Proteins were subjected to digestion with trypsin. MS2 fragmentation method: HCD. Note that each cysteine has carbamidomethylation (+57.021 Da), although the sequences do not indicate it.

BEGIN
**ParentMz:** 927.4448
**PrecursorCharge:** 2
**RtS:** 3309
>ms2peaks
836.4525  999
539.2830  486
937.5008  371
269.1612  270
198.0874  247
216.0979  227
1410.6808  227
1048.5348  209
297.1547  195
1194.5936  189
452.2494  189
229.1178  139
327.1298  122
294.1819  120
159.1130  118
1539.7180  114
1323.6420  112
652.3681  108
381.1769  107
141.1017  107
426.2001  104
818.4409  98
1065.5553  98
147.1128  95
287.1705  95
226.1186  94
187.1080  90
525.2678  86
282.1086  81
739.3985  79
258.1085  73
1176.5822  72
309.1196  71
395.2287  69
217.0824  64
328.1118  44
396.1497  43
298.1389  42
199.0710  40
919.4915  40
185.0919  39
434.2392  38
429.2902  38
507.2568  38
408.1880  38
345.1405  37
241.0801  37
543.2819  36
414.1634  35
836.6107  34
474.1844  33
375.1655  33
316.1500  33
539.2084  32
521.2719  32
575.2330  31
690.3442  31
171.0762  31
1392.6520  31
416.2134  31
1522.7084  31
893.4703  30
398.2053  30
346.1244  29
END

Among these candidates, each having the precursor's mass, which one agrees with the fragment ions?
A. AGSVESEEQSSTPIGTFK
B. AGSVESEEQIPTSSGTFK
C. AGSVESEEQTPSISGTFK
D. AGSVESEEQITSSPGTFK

C - AGSVESEEQTPSISGTFK.

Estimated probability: 99%
Labelled peaks: y1 at 147.1128; internal SV-CO at 159.1130; internal PS at 185.0919; internal SV at 187.1080; b3-H2O at 198.0874; internal ES-H2O at 199.0710; b3 at 216.0979; internal ES at 217.0824; internal VE at 229.1178; internal EQ at 258.1085; y2 at 294.1819; b4-H2O at 297.1547; internal SVE-H2O at 298.1389; internal SVE at 316.1500; internal ESE-H2O at 328.1118; internal ESE at 346.1244; y3 at 395.2287; b5-H2O at 426.2001; y4-H2O at 434.2392; y4 at 452.2494; internal SEEQ at 474.1844; y5-H2O at 521.2719; y5 at 539.2830; y6 at 652.3681; y7 at 739.3985; y8-H2O at 818.4409; y8 at 836.4525; y9-H2O at 919.4915; y9 at 937.5008; y10-NH3 at 1048.5348; y10 at 1065.5553; y11-H2O at 1176.5822; y11 at 1194.5936; y12 at 1323.6420; y13-H2O at 1392.6520; y13 at 1410.6808; y14 at 1539.7180